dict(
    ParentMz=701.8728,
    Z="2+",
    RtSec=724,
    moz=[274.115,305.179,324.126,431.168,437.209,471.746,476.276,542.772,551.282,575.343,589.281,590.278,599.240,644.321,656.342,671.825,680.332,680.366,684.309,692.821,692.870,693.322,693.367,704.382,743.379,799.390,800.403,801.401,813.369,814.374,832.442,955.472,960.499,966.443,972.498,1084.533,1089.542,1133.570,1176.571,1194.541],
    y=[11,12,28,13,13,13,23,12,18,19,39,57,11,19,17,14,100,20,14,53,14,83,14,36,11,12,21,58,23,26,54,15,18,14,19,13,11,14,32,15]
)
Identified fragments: 305.179 y3; 476.276 y4; 575.343 y5; 704.382 y6; 832.442 y7; 960.499 y8; 1089.542 y9; 1176.571 y10; 471.746 y8-H2O²⁺; 692.870 precursor-H2O²⁺; 693.367 precursor-NH3²⁺
Sequences that fit:
* LLSEQQEVK(carb)ASK [probable, 90%]
Modifications: carbamylation on K9 | Precursor mass error: -10.9 ppm | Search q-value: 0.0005 | Neutral mass: 1401.731 Da | Order taken from the database: A10-K12

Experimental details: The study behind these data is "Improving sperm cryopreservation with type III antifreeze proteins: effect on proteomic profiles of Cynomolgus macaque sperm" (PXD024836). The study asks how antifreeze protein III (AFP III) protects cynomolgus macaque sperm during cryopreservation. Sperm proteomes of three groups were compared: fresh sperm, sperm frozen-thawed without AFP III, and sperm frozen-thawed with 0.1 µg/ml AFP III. Recorded for this sample: organism: Macaca fascicularis; material: sperm. Proteins were proteolysed with trypsin. MS/MS acquired on timsTOF Pro.